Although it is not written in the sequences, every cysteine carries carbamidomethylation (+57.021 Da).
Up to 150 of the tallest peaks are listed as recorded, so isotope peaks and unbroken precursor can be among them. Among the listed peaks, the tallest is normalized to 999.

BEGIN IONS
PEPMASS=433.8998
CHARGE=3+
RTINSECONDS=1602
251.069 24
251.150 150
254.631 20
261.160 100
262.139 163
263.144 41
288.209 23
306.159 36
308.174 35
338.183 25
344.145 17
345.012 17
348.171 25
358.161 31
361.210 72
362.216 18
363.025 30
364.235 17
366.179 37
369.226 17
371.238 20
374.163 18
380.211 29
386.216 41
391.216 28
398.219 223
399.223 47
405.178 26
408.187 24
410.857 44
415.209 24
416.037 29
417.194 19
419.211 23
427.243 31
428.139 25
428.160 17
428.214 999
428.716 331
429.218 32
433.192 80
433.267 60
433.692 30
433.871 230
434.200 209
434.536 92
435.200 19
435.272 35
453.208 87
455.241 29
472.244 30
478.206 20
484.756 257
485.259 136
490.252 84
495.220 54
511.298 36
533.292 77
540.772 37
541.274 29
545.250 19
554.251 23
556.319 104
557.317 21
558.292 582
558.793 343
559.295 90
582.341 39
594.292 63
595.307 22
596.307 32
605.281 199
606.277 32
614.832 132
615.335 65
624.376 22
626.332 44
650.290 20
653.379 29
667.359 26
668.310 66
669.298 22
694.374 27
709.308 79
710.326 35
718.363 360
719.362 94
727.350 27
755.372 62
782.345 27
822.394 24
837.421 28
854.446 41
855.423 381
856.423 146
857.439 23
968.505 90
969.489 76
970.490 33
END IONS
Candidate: ALFLHLDEVDK
Match confidence: strong, 90%
Modified residues: none
Calculated mass: 1298.6871 Da
Explained intensity: 66%
Precursor neutral mass: 1298.678 Da
Ion assignments: internal-LH 251.150; internal-LF 261.160; y2 262.139; y2 13C 263.144; internal-DEV 344.145; internal-LDE 358.161; y3 361.210; y3 13C 362.216; internal-LHL 364.235; internal-HLD 366.179; internal-FLH 398.219; internal-FLH 13C 399.223; y7-H2O^2 419.211; y7^2 428.214; y7^2 13C 428.716; y7^2 13C2 429.218; y4-H2O 472.244; y8^2 484.756; y8^2 13C 485.259; y4 490.252; internal-HLDE 495.220; y9^2 558.292; y9^2 13C 558.793; y9^2 13C2 559.295; b5 582.341; y5 605.281; y10^2 614.832; y10^2 13C 615.335; y6 718.363; y6 13C 719.362; y7 855.423; y7 13C 856.423; y8 968.505

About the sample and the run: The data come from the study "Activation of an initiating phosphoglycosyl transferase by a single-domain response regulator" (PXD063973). In terms of species, the sample is from Myxococcus xanthus DK 1622. The sample: strain: DK1622 background; material: cells. Proteins were subjected to digestion with trypsin. Instrument = Orbitrap Exploris 480; fragmentation = HCD.